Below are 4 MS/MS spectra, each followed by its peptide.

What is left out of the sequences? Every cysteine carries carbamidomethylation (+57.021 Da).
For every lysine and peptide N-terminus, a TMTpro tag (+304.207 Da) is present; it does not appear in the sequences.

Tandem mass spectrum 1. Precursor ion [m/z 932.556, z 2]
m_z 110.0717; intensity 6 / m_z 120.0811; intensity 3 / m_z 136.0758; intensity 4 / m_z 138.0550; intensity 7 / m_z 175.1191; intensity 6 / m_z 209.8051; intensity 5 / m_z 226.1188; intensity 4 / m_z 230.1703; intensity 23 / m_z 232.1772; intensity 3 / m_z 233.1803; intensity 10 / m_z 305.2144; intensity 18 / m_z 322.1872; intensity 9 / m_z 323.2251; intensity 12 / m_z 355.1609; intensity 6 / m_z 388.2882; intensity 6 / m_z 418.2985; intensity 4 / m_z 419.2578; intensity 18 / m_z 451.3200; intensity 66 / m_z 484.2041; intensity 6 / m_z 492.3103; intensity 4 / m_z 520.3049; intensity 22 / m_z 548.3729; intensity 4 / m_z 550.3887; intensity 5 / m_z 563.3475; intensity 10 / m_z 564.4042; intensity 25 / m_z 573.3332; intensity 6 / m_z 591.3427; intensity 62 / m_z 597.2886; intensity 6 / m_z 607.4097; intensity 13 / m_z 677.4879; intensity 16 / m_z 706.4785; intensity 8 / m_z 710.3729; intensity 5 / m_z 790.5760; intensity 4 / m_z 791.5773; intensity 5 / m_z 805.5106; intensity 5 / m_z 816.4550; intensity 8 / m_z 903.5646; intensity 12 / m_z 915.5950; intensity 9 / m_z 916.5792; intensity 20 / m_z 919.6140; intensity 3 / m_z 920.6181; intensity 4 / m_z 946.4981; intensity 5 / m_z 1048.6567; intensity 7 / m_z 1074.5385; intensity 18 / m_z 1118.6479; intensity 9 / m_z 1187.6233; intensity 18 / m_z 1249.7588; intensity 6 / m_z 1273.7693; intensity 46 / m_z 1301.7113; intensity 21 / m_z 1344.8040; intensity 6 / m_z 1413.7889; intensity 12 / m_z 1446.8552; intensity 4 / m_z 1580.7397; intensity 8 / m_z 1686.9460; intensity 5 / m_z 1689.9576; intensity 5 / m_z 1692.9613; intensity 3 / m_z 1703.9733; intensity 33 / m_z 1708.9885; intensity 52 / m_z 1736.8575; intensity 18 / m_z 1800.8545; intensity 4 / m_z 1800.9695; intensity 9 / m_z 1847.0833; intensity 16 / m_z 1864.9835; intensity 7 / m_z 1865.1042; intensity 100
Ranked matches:
1. NTAPQEELLLK (prob. 99%)
Modified residues: only the fixed ones | Calculated monoisotopic mass: 1863.0963 Da | Matched intensity: 44% | From protein: Glucose-fructose oxidoreductase domain-containing protein 2 (GFOD2, A0A9F2R2H4) | Residues: 272-282 | Species: Python bivittatus | Precursor neutral mass: 1863.097 Da
Fragment assignments:
m_z 110.0717; intensity 6; assignment none / m_z 120.0811; intensity 3; assignment none / m_z 136.0758; intensity 4; assignment none / m_z 138.0550; intensity 7; assignment none / m_z 175.1191; intensity 6; assignment none / m_z 209.8051; intensity 5; assignment none / m_z 226.1188; intensity 4; assignment none / m_z 230.1703; intensity 23; assignment none / m_z 232.1772; intensity 3; assignment none / m_z 233.1803; intensity 10; assignment none / m_z 305.2144; intensity 18; assignment tag ion / m_z 322.1872; intensity 9; assignment none / m_z 323.2251; intensity 12; assignment none / m_z 355.1609; intensity 6; assignment int PQE / m_z 388.2882; intensity 6; assignment none / m_z 418.2985; intensity 4; assignment none / m_z 419.2578; intensity 18; assignment b1 / m_z 451.3200; intensity 66; assignment y1 / m_z 484.2041; intensity 6; assignment int PQEE / m_z 492.3103; intensity 4; assignment a2 / m_z 520.3049; intensity 22; assignment b2 / m_z 548.3729; intensity 4; assignment none / m_z 550.3887; intensity 5; assignment none / m_z 563.3475; intensity 10; assignment a3 / m_z 564.4042; intensity 25; assignment y2 / m_z 573.3332; intensity 6; assignment b3-H2O / m_z 591.3427; intensity 62; assignment b3 / m_z 597.2886; intensity 6; assignment int PQEEL / m_z 607.4097; intensity 13; assignment none / m_z 677.4879; intensity 16; assignment y3 / m_z 706.4785; intensity 8; assignment none / m_z 710.3729; intensity 5; assignment int PQEELL / m_z 790.5760; intensity 4; assignment y4 / m_z 791.5773; intensity 5; assignment none / m_z 805.5106; intensity 5; assignment none / m_z 816.4550; intensity 8; assignment b5 / m_z 903.5646; intensity 12; assignment none / m_z 915.5950; intensity 9; assignment none / m_z 916.5792; intensity 20; assignment none / m_z 919.6140; intensity 3; assignment y5 / m_z 920.6181; intensity 4; assignment none / m_z 946.4981; intensity 5; assignment none / m_z 1048.6567; intensity 7; assignment y6 / m_z 1074.5385; intensity 18; assignment b7 / m_z 1118.6479; intensity 9; assignment none / m_z 1187.6233; intensity 18; assignment b8 / m_z 1249.7588; intensity 6; assignment none / m_z 1273.7693; intensity 46; assignment y8 / m_z 1301.7113; intensity 21; assignment none / m_z 1344.8040; intensity 6; assignment y9 / m_z 1413.7889; intensity 12; assignment b10 / m_z 1446.8552; intensity 4; assignment none / m_z 1580.7397; intensity 8; assignment none / m_z 1686.9460; intensity 5; assignment none / m_z 1689.9576; intensity 5; assignment none / m_z 1692.9613; intensity 3; assignment none / m_z 1703.9733; intensity 33; assignment none / m_z 1708.9885; intensity 52; assignment none / m_z 1736.8575; intensity 18; assignment none / m_z 1800.8545; intensity 4; assignment none / m_z 1800.9695; intensity 9; assignment none / m_z 1847.0833; intensity 16; assignment none / m_z 1864.9835; intensity 7; assignment none / m_z 1865.1042; intensity 100; assignment none

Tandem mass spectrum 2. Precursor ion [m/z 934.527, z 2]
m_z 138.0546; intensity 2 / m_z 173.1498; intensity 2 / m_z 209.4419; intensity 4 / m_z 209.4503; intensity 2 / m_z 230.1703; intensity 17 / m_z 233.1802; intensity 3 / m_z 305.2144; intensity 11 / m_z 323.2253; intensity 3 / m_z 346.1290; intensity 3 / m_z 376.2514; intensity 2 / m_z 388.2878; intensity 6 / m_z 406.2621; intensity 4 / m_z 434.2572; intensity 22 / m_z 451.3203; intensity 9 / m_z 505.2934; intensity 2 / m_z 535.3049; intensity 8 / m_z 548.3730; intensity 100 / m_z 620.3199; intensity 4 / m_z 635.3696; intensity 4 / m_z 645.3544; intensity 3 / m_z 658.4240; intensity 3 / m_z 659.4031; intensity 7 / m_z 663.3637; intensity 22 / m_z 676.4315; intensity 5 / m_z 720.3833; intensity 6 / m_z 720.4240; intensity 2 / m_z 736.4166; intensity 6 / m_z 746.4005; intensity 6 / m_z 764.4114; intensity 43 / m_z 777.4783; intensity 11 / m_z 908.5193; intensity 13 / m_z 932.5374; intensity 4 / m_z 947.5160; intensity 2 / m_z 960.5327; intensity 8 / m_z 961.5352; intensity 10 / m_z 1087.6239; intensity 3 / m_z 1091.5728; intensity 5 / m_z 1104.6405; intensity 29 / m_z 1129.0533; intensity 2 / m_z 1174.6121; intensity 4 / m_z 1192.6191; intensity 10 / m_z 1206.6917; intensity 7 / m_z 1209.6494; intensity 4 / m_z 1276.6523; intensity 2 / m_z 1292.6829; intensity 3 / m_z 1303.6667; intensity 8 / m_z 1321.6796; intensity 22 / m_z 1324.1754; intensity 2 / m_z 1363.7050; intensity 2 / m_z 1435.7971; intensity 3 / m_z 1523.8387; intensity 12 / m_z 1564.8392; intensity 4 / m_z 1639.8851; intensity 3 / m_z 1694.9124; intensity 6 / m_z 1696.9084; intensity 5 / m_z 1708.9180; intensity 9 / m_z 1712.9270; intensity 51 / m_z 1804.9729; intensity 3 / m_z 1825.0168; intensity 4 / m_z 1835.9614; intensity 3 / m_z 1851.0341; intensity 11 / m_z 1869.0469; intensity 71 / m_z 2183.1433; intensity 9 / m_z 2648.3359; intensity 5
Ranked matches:
1. ETQTPVMTQPK (prob. 99%)
Modified residues: only the fixed ones | Calculated monoisotopic mass: 1867.0370 Da | Matched intensity: 52% | From protein: Cytoplasmic dynein 1 intermediate chain 2 (DYNC1I2, A0A9F2QY52) | Residues: 152-162 | Species: Python bivittatus | Precursor neutral mass: 1867.039 Da
Fragment assignments:
m_z 138.0546; intensity 2; assignment none / m_z 173.1498; intensity 2; assignment none / m_z 209.4419; intensity 4; assignment none / m_z 209.4503; intensity 2; assignment none / m_z 230.1703; intensity 17; assignment none / m_z 233.1802; intensity 3; assignment none / m_z 305.2144; intensity 11; assignment tag ion / m_z 323.2253; intensity 3; assignment none / m_z 346.1290; intensity 3; assignment none / m_z 376.2514; intensity 2; assignment none / m_z 388.2878; intensity 6; assignment none / m_z 406.2621; intensity 4; assignment a1 / m_z 434.2572; intensity 22; assignment b1 / m_z 451.3203; intensity 9; assignment y1 / m_z 505.2934; intensity 2; assignment none / m_z 535.3049; intensity 8; assignment b2 / m_z 548.3730; intensity 100; assignment y2 / m_z 620.3199; intensity 4; assignment none / m_z 635.3696; intensity 4; assignment a3 / m_z 645.3544; intensity 3; assignment b3-H2O / m_z 658.4240; intensity 3; assignment y3-H2O / m_z 659.4031; intensity 7; assignment y3-NH3 / m_z 663.3637; intensity 22; assignment b3 / m_z 676.4315; intensity 5; assignment y3 / m_z 720.3833; intensity 6; assignment none / m_z 720.4240; intensity 2; assignment none / m_z 736.4166; intensity 6; assignment a4 / m_z 746.4005; intensity 6; assignment b4-H2O / m_z 764.4114; intensity 43; assignment b4 / m_z 777.4783; intensity 11; assignment y4 / m_z 908.5193; intensity 13; assignment y5 / m_z 932.5374; intensity 4; assignment a6 / m_z 947.5160; intensity 2; assignment none / m_z 960.5327; intensity 8; assignment b6 / m_z 961.5352; intensity 10; assignment none / m_z 1087.6239; intensity 3; assignment y7-NH3 / m_z 1091.5728; intensity 5; assignment b7 / m_z 1104.6405; intensity 29; assignment y7 / m_z 1129.0533; intensity 2; assignment none / m_z 1174.6121; intensity 4; assignment b8-H2O / m_z 1192.6191; intensity 10; assignment b8 / m_z 1206.6917; intensity 7; assignment none / m_z 1209.6494; intensity 4; assignment none / m_z 1276.6523; intensity 2; assignment none / m_z 1292.6829; intensity 3; assignment none / m_z 1303.6667; intensity 8; assignment none / m_z 1321.6796; intensity 22; assignment none / m_z 1324.1754; intensity 2; assignment none / m_z 1363.7050; intensity 2; assignment none / m_z 1435.7971; intensity 3; assignment none / m_z 1523.8387; intensity 12; assignment none / m_z 1564.8392; intensity 4; assignment none / m_z 1639.8851; intensity 3; assignment none / m_z 1694.9124; intensity 6; assignment none / m_z 1696.9084; intensity 5; assignment none / m_z 1708.9180; intensity 9; assignment none / m_z 1712.9270; intensity 51; assignment none / m_z 1804.9729; intensity 3; assignment none / m_z 1825.0168; intensity 4; assignment none / m_z 1835.9614; intensity 3; assignment none / m_z 1851.0341; intensity 11; assignment none / m_z 1869.0469; intensity 71; assignment none / m_z 2183.1433; intensity 9; assignment none / m_z 2648.3359; intensity 5; assignment none

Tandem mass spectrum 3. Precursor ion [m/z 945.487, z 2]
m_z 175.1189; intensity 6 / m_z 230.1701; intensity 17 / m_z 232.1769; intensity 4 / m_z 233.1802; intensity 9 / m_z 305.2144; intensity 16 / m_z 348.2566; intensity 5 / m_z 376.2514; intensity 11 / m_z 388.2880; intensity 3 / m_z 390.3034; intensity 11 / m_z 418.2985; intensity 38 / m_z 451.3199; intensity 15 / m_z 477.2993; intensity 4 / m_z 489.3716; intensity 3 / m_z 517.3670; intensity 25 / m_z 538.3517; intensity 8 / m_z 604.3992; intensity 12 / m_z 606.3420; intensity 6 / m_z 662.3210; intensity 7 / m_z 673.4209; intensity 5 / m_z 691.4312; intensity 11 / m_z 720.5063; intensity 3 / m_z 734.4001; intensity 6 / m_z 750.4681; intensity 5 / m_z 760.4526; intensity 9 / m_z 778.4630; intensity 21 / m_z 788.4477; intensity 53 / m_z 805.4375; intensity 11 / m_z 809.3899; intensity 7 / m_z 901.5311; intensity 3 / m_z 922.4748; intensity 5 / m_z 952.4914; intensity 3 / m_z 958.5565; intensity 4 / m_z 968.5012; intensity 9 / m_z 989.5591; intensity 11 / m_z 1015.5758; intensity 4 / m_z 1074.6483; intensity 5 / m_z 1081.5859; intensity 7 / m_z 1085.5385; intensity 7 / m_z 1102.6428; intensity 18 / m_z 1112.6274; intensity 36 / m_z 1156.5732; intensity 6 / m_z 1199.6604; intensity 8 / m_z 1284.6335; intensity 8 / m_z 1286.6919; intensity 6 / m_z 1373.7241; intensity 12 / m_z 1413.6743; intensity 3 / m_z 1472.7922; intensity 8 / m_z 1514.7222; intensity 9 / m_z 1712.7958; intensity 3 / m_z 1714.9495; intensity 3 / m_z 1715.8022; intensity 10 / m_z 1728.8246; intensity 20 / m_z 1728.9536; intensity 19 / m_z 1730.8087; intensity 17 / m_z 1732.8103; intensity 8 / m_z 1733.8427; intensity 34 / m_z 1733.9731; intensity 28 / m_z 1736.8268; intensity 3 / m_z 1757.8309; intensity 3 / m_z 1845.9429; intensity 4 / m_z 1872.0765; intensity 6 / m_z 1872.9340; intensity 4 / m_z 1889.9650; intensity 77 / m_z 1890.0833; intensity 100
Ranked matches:
1. ATEQAYLFGGTANSR (prob. 90%)
Modified residues: only the fixed ones | Calculated monoisotopic mass: 1888.9604 Da | Matched intensity: 25% | From protein: Laminin subunit alpha-4 (LAMA4, A0A9F2R0Q6) | Residues: 1465-1479 | Species: Python bivittatus | Precursor neutral mass: 1888.959 Da
Fragment assignments:
m_z 175.1189; intensity 6; assignment y1 / m_z 230.1701; intensity 17; assignment none / m_z 232.1769; intensity 4; assignment none / m_z 233.1802; intensity 9; assignment none / m_z 305.2144; intensity 16; assignment tag ion / m_z 348.2566; intensity 5; assignment a1 / m_z 376.2514; intensity 11; assignment b1 / m_z 388.2880; intensity 3; assignment none / m_z 390.3034; intensity 11; assignment none / m_z 418.2985; intensity 38; assignment none / m_z 451.3199; intensity 15; assignment none / m_z 477.2993; intensity 4; assignment b2 / m_z 489.3716; intensity 3; assignment none / m_z 517.3670; intensity 25; assignment none / m_z 538.3517; intensity 8; assignment none / m_z 604.3992; intensity 12; assignment none / m_z 606.3420; intensity 6; assignment b3 / m_z 662.3210; intensity 7; assignment y7 / m_z 673.4209; intensity 5; assignment none / m_z 691.4312; intensity 11; assignment none / m_z 720.5063; intensity 3; assignment none / m_z 734.4001; intensity 6; assignment b4 / m_z 750.4681; intensity 5; assignment none / m_z 760.4526; intensity 9; assignment none / m_z 778.4630; intensity 21; assignment none / m_z 788.4477; intensity 53; assignment none / m_z 805.4375; intensity 11; assignment b5 / m_z 809.3899; intensity 7; assignment y8 / m_z 901.5311; intensity 3; assignment none / m_z 922.4748; intensity 5; assignment y9 / m_z 952.4914; intensity 3; assignment none / m_z 958.5565; intensity 4; assignment none / m_z 968.5012; intensity 9; assignment b6 / m_z 989.5591; intensity 11; assignment none / m_z 1015.5758; intensity 4; assignment none / m_z 1074.6483; intensity 5; assignment none / m_z 1081.5859; intensity 7; assignment b7 / m_z 1085.5385; intensity 7; assignment y10 / m_z 1102.6428; intensity 18; assignment none / m_z 1112.6274; intensity 36; assignment none / m_z 1156.5732; intensity 6; assignment y11 / m_z 1199.6604; intensity 8; assignment none / m_z 1284.6335; intensity 8; assignment y12 / m_z 1286.6919; intensity 6; assignment none / m_z 1373.7241; intensity 12; assignment none / m_z 1413.6743; intensity 3; assignment y13 / m_z 1472.7922; intensity 8; assignment none / m_z 1514.7222; intensity 9; assignment y14 / m_z 1712.7958; intensity 3; assignment none / m_z 1714.9495; intensity 3; assignment none / m_z 1715.8022; intensity 10; assignment none / m_z 1728.8246; intensity 20; assignment none / m_z 1728.9536; intensity 19; assignment none / m_z 1730.8087; intensity 17; assignment none / m_z 1732.8103; intensity 8; assignment none / m_z 1733.8427; intensity 34; assignment none / m_z 1733.9731; intensity 28; assignment none / m_z 1736.8268; intensity 3; assignment none / m_z 1757.8309; intensity 3; assignment none / m_z 1845.9429; intensity 4; assignment none / m_z 1872.0765; intensity 6; assignment none / m_z 1872.9340; intensity 4; assignment none / m_z 1889.9650; intensity 77; assignment precursor / m_z 1890.0833; intensity 100; assignment none

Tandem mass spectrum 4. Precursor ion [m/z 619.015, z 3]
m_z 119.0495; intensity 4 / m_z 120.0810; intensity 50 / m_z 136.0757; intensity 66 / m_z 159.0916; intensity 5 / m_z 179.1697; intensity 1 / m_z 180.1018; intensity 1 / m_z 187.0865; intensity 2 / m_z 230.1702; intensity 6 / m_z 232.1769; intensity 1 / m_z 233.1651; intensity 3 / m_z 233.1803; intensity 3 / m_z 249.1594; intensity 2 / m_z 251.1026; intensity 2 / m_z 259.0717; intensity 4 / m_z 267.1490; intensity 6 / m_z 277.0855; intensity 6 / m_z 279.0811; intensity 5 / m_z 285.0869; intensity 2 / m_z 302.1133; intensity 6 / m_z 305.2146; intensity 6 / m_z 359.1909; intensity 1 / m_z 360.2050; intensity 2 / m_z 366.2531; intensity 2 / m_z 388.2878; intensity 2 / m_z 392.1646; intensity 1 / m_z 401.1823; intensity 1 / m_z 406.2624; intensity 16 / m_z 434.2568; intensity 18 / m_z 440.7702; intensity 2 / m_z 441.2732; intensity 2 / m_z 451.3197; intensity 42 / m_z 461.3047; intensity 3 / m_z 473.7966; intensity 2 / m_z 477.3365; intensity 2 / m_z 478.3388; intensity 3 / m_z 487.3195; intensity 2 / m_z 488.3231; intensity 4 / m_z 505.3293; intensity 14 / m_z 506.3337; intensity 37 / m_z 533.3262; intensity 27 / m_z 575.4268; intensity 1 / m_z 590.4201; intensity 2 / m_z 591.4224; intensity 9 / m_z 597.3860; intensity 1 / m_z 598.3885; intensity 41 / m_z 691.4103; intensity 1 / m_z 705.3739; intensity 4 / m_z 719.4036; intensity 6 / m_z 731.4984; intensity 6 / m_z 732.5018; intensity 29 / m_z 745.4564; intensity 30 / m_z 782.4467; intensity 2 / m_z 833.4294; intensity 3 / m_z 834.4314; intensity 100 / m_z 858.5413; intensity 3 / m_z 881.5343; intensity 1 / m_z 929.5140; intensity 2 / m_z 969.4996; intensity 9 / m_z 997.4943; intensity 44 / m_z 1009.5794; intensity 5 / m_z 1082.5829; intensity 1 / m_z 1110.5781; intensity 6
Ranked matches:
1. EVWDYIFFK (prob. 99%)
Modified residues: only the fixed ones | Calculated monoisotopic mass: 1854.0213 Da | Matched intensity: 74% | From protein: Leucine--tRNA ligase, cytoplasmic (LARS, A0A9F2WH84) | Residues: 633-641 | Species: Python bivittatus | Precursor neutral mass: 1854.023 Da
Fragment assignments:
m_z 119.0495; intensity 4; assignment none / m_z 120.0810; intensity 50; assignment imm(F) / m_z 136.0757; intensity 66; assignment imm(Y) / m_z 159.0916; intensity 5; assignment imm(W) / m_z 179.1697; intensity 1; assignment none / m_z 180.1018; intensity 1; assignment none / m_z 187.0865; intensity 2; assignment none / m_z 230.1702; intensity 6; assignment none / m_z 232.1769; intensity 1; assignment none / m_z 233.1651; intensity 3; assignment none / m_z 233.1803; intensity 3; assignment none / m_z 249.1594; intensity 2; assignment none / m_z 251.1026; intensity 2; assignment none / m_z 259.0717; intensity 4; assignment none / m_z 267.1490; intensity 6; assignment none / m_z 277.0855; intensity 6; assignment none / m_z 279.0811; intensity 5; assignment none / m_z 285.0869; intensity 2; assignment none / m_z 302.1133; intensity 6; assignment int WD / m_z 305.2146; intensity 6; assignment tag ion / m_z 359.1909; intensity 1; assignment none / m_z 360.2050; intensity 2; assignment none / m_z 366.2531; intensity 2; assignment none / m_z 388.2878; intensity 2; assignment none / m_z 392.1646; intensity 1; assignment none / m_z 401.1823; intensity 1; assignment int VWD / m_z 406.2624; intensity 16; assignment a1 / m_z 434.2568; intensity 18; assignment b1 / m_z 440.7702; intensity 2; assignment none / m_z 441.2732; intensity 2; assignment none / m_z 451.3197; intensity 42; assignment y1 / m_z 461.3047; intensity 3; assignment none / m_z 473.7966; intensity 2; assignment none / m_z 477.3365; intensity 2; assignment none / m_z 478.3388; intensity 3; assignment none / m_z 487.3195; intensity 2; assignment none / m_z 488.3231; intensity 4; assignment none / m_z 505.3293; intensity 14; assignment a2 / m_z 506.3337; intensity 37; assignment none / m_z 533.3262; intensity 27; assignment b2 / m_z 575.4268; intensity 1; assignment none / m_z 590.4201; intensity 2; assignment none / m_z 591.4224; intensity 9; assignment none / m_z 597.3860; intensity 1; assignment none / m_z 598.3885; intensity 41; assignment y2 / m_z 691.4103; intensity 1; assignment a3 / m_z 705.3739; intensity 4; assignment none / m_z 719.4036; intensity 6; assignment b3 / m_z 731.4984; intensity 6; assignment none / m_z 732.5018; intensity 29; assignment none / m_z 745.4564; intensity 30; assignment y3 / m_z 782.4467; intensity 2; assignment none / m_z 833.4294; intensity 3; assignment none / m_z 834.4314; intensity 100; assignment b4 / m_z 858.5413; intensity 3; assignment y4 / m_z 881.5343; intensity 1; assignment none / m_z 929.5140; intensity 2; assignment none / m_z 969.4996; intensity 9; assignment a5 / m_z 997.4943; intensity 44; assignment b5 / m_z 1009.5794; intensity 5; assignment none / m_z 1082.5829; intensity 1; assignment a6 / m_z 1110.5781; intensity 6; assignment b6

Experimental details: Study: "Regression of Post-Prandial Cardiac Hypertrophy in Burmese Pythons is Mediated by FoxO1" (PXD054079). Biological source: Python bivittatus. The protease here was trypsin. The peptides were measured on Q Exactive HF-X. Note that fragments of known charge are reported as if singly charged.